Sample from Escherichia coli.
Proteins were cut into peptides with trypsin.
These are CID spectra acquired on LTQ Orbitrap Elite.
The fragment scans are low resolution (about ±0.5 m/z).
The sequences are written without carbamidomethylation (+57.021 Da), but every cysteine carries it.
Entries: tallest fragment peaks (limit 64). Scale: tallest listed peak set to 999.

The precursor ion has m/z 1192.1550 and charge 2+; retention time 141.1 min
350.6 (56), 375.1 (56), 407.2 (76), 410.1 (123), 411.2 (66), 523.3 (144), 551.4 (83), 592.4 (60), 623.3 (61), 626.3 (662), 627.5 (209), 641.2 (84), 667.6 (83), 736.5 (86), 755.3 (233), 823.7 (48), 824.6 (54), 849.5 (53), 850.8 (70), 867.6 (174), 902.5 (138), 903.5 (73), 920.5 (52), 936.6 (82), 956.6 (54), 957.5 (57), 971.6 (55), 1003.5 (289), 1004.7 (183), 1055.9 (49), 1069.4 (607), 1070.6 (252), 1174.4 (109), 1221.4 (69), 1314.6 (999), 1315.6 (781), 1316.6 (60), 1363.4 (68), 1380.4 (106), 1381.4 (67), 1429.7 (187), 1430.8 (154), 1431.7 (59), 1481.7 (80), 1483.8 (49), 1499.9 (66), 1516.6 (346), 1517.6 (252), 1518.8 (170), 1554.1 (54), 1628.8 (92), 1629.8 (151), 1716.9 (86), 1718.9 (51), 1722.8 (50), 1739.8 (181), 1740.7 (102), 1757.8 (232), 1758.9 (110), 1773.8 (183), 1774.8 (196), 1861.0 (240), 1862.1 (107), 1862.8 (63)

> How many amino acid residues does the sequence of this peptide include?
23 residues long.

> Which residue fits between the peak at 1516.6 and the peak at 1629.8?
gap=113.2; residue=leucine or isoleucine (L/I); residue mass=113.1

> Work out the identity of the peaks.
| m/z | ion |
|---|---|
| 626.3 | y6 |
| 755.3 | y7 |
| 902.5 | y8 |
| 1003.5 | y9 |
| 1314.6 | y12 |
| 1429.7 | y13 |
| 1516.6 | y14 |
| 1629.8 | y15 |
| 1716.9 | y16 |
| 1773.8 | y17 |
| 1861.0 | y18 |
| 410.1 | b4 |
| 523.3 | b5 |
| 667.6 | b7 |
| 867.6 | b9 |
| 1069.4 | b11 |
| 1481.7 | b15 |
| 1628.8 | b16 |
| 1757.8 | b17 |
| 592.4 | b6-H2O |
| 736.5 | b8-H2O |
| 849.5 | b9-H2O |
| 1739.8 | b17-H2O |
| 903.5 | y8 iso1 |
| 1070.6 | b11 iso1 |
| 1315.6 | y12 iso1 |
| 1430.8 | y13 iso1 |
| 1517.6 | y14 iso1 |
| 1740.7 | b17-H2O iso1 |
| 1758.9 | b17 iso1 |
| 1774.8 | y17 iso1 |
| 1862.1 | y18 iso1 |

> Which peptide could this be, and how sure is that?
LPAQLSGSLSDPTLTFEPGALLR [firm, 99%]

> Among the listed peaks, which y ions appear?
y6, y7, y8, y9, y12, y13, y14, y15, y16, y17 and y18.

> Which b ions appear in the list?
b4, b5, b7, b9, b11, b15, b16 and b17.